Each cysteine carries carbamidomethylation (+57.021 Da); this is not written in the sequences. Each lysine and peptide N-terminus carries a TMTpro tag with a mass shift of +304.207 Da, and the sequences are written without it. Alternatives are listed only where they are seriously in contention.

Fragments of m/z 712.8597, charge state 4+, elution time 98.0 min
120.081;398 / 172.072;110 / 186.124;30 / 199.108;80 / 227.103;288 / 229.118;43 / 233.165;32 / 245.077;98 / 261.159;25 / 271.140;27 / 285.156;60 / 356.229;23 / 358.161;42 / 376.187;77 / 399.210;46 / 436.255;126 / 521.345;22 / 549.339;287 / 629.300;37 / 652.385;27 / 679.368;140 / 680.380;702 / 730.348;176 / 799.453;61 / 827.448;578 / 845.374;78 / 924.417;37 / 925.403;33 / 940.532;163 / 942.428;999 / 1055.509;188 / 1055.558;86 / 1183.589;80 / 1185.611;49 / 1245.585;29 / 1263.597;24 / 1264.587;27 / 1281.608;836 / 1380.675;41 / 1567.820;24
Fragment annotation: 942.428 is y8; 1281.608 is y11; 680.380 is b3; 827.448 is b4; 120.081 is imm. F; 227.103 is internal PE; 549.339 is b2; 1055.509 is y9; 730.348 is y6; 940.532 is b5; 436.255 is b1; 172.072 is internal GN; 245.077 is internal DE; 1055.558 is b6; 199.108 is internal PE-CO; 845.374 is y7; 376.187 is internal FLD; 799.453 is a4; 285.156 is internal LGN; 399.210 is y3; 229.118 is internal LD; 358.161 is internal LDE; 1380.675 is y12; 924.417 is y8-H2O; 629.300 is y5; 925.403 is y8-NH3; 233.165 is internal FL-CO; 1264.587 is y11-NH3; 652.385 is a3; 271.140 is internal GNV; 261.159 is internal FL; 1567.820 is b11; 1263.597 is y11-H2O; 521.345 is a2
Possible peptides:
1. MIMFLDELGNVPELPDTTEHSR (99%)
PTMs: only the fixed ones
Calculated monoisotopic mass: 2847.4108 Da
Precursor error: -0.4 ppm
Explained intensity: 94%
Cleavages seen: 14 of 21
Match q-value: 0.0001
From protein: Ras GTPase-activating protein 1 (Rasa1, P50904)
Residues: 958-979
Protein's organism: Rattus norvegicus
Measured neutral mass: 2847.410 Da

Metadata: The sample was sourced from Rattus norvegicus. Recorded for this sample: material: hippocampus; time: aged (70 weeks old at start); tmt mix: ethanol gavage and water gavage rats; fraction: 3. Cleavage enzyme: trypsin. Which instrument? Q Exactive HF.